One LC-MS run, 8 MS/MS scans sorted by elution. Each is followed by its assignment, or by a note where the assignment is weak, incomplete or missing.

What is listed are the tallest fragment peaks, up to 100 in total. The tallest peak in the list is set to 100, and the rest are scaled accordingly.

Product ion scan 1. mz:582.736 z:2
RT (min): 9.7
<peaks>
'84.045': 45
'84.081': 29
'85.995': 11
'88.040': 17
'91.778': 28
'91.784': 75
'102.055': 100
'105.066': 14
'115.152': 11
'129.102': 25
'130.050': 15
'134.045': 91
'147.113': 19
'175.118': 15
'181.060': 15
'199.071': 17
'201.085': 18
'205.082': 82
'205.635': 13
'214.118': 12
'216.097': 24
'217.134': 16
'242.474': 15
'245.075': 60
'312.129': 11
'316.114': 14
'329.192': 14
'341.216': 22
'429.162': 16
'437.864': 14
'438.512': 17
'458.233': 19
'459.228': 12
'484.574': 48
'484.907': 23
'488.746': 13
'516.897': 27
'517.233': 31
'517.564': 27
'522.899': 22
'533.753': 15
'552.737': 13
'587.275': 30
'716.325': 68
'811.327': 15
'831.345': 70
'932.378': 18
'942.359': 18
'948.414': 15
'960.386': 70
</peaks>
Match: RTAEEEDEAD
Certainty: 99%
Modified residues: none
Calculated monoisotopic mass: 1163.4578 Da
Share of listed intensity explained: 43%
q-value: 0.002
Protein match: Parathymosin (Ptms, Q9D0J8)
Location: 80-89
Organism: Mus musculus
Stretches of unproven order: R1-A3
Ions assigned: 84.05 = imm(E-H2O), 88.04 = imm(D), 102.06 = imm(E), 134.05 = y1, 205.08 = y2, 316.11 = y3-H2O, 329.19 = b3, 458.23 = b4, 587.28 = b5, 716.33 = b6, 831.35 = b7, 960.39 = b8

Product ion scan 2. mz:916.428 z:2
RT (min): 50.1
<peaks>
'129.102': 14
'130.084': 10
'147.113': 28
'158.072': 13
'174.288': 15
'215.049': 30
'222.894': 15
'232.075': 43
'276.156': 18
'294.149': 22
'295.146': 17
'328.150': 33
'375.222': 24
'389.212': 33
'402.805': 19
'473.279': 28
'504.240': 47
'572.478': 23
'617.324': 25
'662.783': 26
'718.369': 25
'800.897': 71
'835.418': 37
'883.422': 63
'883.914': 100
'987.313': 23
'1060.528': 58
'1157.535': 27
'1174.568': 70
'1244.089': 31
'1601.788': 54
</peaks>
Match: AC[Carbamidomethyl]PTEVNDNLNQTVEK
Certainty: 90%
Modified residues: carbamidomethylation on C2
Calculated monoisotopic mass: 1830.8418 Da
Share of listed intensity explained: 40%
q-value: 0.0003
Protein match: Tudor domain-containing protein 7 (Tdrd7, Q8K1H1)
Location: 195-210
Organism: Mus musculus
Stretches of unproven order: A1-C2, P3-V6, D8-L10, N11-T13
Ions assigned: 129.10 = y1-H2O, 130.08 = y1-NH3, 147.11 = y1, 232.08 = b2, 276.16 = y2, 328.15 = PTE internal, 375.22 = y3, 718.37 = y6, 800.90 = y14(2+), 1060.53 = y9, 1157.54 = y10-NH3, 1174.57 = y10

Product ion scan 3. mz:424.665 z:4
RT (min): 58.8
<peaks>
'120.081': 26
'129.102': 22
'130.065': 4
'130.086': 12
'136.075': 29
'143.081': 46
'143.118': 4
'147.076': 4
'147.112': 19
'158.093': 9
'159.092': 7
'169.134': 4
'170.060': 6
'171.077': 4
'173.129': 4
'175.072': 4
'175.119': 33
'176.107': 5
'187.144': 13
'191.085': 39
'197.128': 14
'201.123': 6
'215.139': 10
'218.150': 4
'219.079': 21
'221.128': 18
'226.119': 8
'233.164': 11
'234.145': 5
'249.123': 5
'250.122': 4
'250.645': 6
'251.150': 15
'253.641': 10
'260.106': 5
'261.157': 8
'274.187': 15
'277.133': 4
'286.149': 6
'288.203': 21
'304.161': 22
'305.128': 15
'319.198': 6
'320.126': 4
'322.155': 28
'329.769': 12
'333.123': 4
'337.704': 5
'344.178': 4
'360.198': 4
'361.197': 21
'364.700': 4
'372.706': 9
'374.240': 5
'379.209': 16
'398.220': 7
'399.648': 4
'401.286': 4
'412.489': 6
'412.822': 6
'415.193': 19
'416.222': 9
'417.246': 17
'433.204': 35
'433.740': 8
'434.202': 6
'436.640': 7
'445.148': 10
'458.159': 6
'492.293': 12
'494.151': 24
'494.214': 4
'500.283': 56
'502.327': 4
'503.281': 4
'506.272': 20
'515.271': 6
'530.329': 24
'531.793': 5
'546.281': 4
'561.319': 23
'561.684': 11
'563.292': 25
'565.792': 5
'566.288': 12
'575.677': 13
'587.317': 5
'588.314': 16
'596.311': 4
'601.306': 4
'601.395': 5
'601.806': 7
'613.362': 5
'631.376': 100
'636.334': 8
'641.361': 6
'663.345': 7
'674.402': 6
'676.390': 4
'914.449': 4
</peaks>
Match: C[Carbamidomethyl]C[Carbamidomethyl]EEVRDYIEER, carrying a calcium ion in place of two protons (+37.947 Da) at an undetermined site
Certainty: 90%
Protein match: Guanine nucleotide-binding protein G(T) subunit gamma-T1 (Gngt1, Q61012)
Location: 36-47
Organism: Mus musculus
Ions assigned: 136.08 = imm(Y), 158.09 = y1-NH3, 175.12 = y1, 286.15 = y2-H2O, 304.16 = y2, 415.19 = y3-H2O, 433.20 = y3, 436.64 = b6(2+), 494.15 = b7(2+), 546.28 = y4, 575.68 = b8(2+)

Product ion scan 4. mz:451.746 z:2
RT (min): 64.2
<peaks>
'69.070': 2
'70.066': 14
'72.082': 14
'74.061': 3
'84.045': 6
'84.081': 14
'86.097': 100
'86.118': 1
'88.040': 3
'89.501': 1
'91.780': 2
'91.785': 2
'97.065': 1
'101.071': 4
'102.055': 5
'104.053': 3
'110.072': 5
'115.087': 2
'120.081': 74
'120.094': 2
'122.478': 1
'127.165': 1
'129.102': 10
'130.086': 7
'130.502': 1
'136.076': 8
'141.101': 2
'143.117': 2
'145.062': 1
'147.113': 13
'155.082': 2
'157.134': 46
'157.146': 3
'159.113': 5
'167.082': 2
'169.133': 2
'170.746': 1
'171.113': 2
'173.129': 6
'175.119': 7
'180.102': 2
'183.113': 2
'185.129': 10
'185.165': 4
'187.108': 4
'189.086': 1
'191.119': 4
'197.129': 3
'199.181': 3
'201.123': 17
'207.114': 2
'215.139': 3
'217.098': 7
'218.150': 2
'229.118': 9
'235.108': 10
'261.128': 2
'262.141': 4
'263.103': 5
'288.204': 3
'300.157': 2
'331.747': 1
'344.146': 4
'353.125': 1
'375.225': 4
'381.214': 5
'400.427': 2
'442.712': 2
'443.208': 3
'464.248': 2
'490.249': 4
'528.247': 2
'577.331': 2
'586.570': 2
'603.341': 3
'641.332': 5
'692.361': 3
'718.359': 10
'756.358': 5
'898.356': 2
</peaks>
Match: ALDIDLDK
Certainty: 85%
Runners-up: other - 15%
Modified residues: none
Calculated monoisotopic mass: 901.4757 Da
Share of listed intensity explained: 43%
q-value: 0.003
Protein match: AP-3 complex subunit delta-1 (Ap3d1, O54774)
Location: 797-804
Organism: Mus musculus
Stretches of unproven order: A1-L2
Ions assigned: 84.08 = imm(K-NH3), 86.10 = imm(L/I), 88.04 = imm(D), 129.10 = y1-H2O, 130.09 = y1-NH3, 147.11 = y1, 157.13 = a2, 185.13 = b2, 262.14 = y2, 300.16 = b3, 344.15 = DID internal, 375.23 = y3, 490.25 = y4, 603.34 = y5, 718.36 = y6

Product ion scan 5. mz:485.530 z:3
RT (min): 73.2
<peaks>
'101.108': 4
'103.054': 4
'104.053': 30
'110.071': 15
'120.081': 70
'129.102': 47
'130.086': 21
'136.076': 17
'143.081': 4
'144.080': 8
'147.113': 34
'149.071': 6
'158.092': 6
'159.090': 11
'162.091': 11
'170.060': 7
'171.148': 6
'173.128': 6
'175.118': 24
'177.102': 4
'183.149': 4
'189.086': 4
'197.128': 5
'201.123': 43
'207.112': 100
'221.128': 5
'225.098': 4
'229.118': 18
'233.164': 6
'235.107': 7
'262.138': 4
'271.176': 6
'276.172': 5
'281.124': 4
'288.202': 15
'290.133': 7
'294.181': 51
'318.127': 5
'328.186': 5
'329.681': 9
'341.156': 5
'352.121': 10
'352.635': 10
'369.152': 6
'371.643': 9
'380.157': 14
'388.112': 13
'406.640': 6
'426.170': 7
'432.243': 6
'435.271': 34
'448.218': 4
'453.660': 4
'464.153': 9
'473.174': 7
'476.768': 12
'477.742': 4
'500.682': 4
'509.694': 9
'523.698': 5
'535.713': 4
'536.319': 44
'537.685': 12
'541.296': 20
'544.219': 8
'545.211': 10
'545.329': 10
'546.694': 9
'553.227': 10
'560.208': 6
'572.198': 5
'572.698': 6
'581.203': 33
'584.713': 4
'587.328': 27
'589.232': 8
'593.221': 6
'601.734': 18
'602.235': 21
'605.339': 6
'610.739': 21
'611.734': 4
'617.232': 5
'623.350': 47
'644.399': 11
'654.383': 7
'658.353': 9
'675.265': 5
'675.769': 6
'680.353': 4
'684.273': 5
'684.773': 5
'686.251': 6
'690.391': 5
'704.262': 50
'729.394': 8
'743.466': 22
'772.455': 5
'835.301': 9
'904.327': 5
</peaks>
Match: SFDANSDGTLDFK plus a calcium ion in place of two protons (+37.947 Da), site not determined
Certainty: 90%
Protein match: Recoverin (Rcvrn, P34057)
Location: 72-84
Organism: Mus musculus
Ions assigned: 101.11 = imm(K), 120.08 = imm(F), 129.10 = y1-H2O, 130.09 = y1-NH3, 147.11 = y1, 207.11 = a2, 235.11 = b2, 276.17 = y2-H2O, 294.18 = y2, 369.15 = y10(3+), 544.22 = y10-H2O(2+), 553.23 = y10(2+), 601.73 = y11-H2O(2+), 602.24 = y11-H2O(2+)+i, 610.74 = y11(2+), 675.27 = y12-H2O(2+), 675.77 = y12-H2O(2+)+i, 684.27 = y12(2+), 684.77 = y12(2+)+i

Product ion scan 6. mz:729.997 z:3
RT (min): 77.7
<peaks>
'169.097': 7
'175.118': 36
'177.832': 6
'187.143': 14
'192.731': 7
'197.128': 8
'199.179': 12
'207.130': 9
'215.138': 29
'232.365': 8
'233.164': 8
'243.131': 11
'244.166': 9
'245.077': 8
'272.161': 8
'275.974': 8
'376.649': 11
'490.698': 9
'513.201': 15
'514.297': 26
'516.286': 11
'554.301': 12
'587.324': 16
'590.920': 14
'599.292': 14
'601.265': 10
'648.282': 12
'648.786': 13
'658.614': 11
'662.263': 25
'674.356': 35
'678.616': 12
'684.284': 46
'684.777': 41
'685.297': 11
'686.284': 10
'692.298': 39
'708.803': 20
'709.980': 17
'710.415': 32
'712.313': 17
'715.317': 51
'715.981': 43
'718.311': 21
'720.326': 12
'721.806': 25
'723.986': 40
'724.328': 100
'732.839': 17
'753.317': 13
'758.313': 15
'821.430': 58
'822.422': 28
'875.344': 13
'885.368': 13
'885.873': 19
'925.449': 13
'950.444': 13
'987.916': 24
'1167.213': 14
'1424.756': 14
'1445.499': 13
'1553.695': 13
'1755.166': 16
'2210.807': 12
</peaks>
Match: LTGFHETSNINDFSAGVANR, carrying a calcium ion in place of two protons (+37.947 Da) at an undetermined site
Certainty: 40%
Runners-up: other - 60%
Ions assigned: 175.12 = y1, 187.14 = a2, 197.13 = b2-H2O, 215.14 = b2, 244.17 = a3, 272.16 = b3, 516.29 = y5, 587.32 = y6, 601.27 = y11(2+), 658.61 = y18(3+), 674.36 = y7, 684.28 = b12(2+), 692.30 = y19(3+), 723.99 = p-H2O(3+), 821.43 = y8, 885.37 = y16(2+), 885.87 = y16(2+)+i

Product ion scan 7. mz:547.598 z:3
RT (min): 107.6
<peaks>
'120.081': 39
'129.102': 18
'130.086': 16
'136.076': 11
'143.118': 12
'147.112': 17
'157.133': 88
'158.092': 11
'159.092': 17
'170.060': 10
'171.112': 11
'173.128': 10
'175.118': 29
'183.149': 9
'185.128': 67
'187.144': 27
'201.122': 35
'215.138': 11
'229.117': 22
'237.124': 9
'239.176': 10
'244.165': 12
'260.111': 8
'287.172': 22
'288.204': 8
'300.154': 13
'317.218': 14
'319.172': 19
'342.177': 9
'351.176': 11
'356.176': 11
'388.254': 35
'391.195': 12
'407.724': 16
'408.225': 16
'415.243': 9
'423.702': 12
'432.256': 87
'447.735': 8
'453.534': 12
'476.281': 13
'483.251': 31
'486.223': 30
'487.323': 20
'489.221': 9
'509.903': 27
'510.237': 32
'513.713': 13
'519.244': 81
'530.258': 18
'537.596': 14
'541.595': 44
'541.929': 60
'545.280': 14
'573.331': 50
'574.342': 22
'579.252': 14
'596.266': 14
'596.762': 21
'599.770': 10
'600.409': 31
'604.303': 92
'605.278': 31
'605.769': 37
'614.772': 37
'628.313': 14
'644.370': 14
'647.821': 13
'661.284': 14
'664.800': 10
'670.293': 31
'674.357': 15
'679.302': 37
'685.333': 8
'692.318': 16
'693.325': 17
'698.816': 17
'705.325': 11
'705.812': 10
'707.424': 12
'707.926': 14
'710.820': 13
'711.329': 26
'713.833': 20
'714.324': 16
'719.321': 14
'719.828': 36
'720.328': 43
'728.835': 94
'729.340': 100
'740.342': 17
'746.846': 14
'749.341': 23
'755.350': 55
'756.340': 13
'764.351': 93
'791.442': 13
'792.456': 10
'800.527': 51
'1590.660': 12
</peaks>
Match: LAVEALSSLDGDLSGR with a calcium ion in place of two protons (+37.947 Da); the site is not settled
Certainty: 90%
Protein match: Creatine kinase B-type (Ckb, Q04447)
Location: 157-172
Organism: Mus musculus
Ions assigned: 143.12 = AV-CO internal, 157.13 = a2, 158.09 = y1-NH3, 171.11 = AV internal, 173.13 = LS-CO internal, 175.12 = y1, 185.13 = b2, 201.12 = LS internal, 229.12 = VE internal, 300.15 = AVE internal, 319.17 = y3, 432.26 = y4, 486.22 = y14(3+), 509.90 = y15(3+), 510.24 = y15(3+)+i, 513.71 = y10-H2O(2+), 530.26 = y5-NH3, 541.60 = p-H2O(3+), 541.93 = p-NH3(3+), 579.25 = y11(2+), 604.30 = y6, 605.77 = y12-H2O(2+), 614.77 = y12(2+), 670.29 = y13-H2O(2+), 679.30 = y13(2+), 719.83 = y14-H2O(2+), 720.33 = y14-NH3(2+), 728.84 = y14(2+), 729.34 = y14(2+)+i, 755.35 = y15-H2O(2+), 764.35 = y15(2+)

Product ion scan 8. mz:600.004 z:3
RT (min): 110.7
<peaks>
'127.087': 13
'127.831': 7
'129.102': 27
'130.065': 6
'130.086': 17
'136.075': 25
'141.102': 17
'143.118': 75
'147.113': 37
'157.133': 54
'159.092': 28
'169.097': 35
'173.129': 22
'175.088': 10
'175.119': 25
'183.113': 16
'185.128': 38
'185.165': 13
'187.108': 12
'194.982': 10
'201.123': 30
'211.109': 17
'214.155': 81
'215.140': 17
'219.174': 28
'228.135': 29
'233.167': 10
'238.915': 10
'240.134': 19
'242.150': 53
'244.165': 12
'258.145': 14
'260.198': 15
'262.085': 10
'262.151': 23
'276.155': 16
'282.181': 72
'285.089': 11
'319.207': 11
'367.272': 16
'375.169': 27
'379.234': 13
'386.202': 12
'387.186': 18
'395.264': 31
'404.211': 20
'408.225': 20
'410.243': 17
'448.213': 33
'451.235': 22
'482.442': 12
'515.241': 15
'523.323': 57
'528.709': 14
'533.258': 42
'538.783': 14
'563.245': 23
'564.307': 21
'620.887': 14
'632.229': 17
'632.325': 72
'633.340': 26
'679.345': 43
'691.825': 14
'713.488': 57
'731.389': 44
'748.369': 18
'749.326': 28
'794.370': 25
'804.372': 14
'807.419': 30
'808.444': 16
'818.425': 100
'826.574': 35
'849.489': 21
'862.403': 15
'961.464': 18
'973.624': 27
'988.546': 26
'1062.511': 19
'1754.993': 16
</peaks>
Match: [Carbamidomethyl]-IAPALISSGISVVEQEK
Certainty: 65%
Runners-up: other - 35%
Ions assigned: 129.10 = y1-H2O, 130.09 = y1-NH3, 143.12 = a1, 147.11 = y1, 214.16 = a2, 240.13 = APA internal, 242.15 = b2, 258.15 = y2-H2O, 276.16 = y2, 282.18 = PAL internal, 386.20 = y3-H2O, 387.19 = y3-NH3, 395.26 = PALI internal, 404.21 = y3, 410.24 = b4, 515.24 = y4-H2O, 523.32 = b5, 533.26 = y4, 632.33 = y5, 731.39 = y6, 818.43 = y7, 849.49 = b9-H2O

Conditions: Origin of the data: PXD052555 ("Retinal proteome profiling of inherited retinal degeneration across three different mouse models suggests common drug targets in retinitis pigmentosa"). This sample is of Mus musculus origin. Recorded for this sample: material: retina; genotype: wild type; health: healthy; time: postnatal day 38; setting: dark rearing to postnatal day 28, then cyclic light rearing for 9 days; sex: female. The enzyme used for digestion was trypsin. The instrument in this experiment was Q Exactive; ions were fragmented by HCD.